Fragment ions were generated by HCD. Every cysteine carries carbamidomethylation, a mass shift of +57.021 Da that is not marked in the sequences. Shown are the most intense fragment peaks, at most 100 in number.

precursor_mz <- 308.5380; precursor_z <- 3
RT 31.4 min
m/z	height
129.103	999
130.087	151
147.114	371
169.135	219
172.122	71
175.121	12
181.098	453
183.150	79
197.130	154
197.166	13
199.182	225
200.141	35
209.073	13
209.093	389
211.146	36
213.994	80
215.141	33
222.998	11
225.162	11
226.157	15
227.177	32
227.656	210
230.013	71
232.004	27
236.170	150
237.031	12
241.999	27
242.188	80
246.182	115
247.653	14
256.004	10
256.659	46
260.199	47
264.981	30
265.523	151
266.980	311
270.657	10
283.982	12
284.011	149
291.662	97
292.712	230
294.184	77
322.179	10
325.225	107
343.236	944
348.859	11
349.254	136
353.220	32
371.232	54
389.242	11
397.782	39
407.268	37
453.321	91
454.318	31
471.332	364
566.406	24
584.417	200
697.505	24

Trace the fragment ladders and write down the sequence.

The precursor at m/z 308.5380, charge 3+, has a neutral mass of 922.592 Da.

y series from the C-terminal end, starting value H2O + H+ (19.018):
y1 147.114: +128.096 = K
y2 246.182: +99.068 = V
y3 343.236: +97.054 = P
y4 471.332: +128.096 = K
y5 584.417: +113.085 = L/I
y6 697.505: +113.088 = L/I
Gap between the last y ion and the whole peptide (MH+): 226.09 = possibly E + P (order not shown)

Together the steps give <gap 226.09>LLKPVK, with each open stretch written as its mass. Any L could be I.

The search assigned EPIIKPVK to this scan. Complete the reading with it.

226.09 = EP (calculated 226.095)
The whole peptide comes to 922.585 Da, against 922.592 measured.

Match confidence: very high
Peak annotations: 147.11 [y1 +K], 246.18 [y2 +V], 343.24 [y3 +P], 172.12 [y3^2+], 471.33 [y4 +K], 236.17 [y4^2+], 584.42 [y5 +I], 292.71 [y5^2+], 697.51 [y6 +I], 349.25 [y6^2+], 397.78 [y7^2+ +P], 265.52 [y7^3+], 129.10 [y1-18], 130.09 [y1-17], 325.23 [y3-18], 453.32 [y4-18], 227.66 [y4-17^2+], 209.09 [b2-18], 322.18 [b3-18], 169.14 [int(PV-28)], 183.15 [int(PI-28)], 197.13 [int(PV)], 199.18 [int(II-28)], 211.15 [int(PI)], 226.16 [int(KP)], 227.18 [int(II)], 242.19 [int(IK)]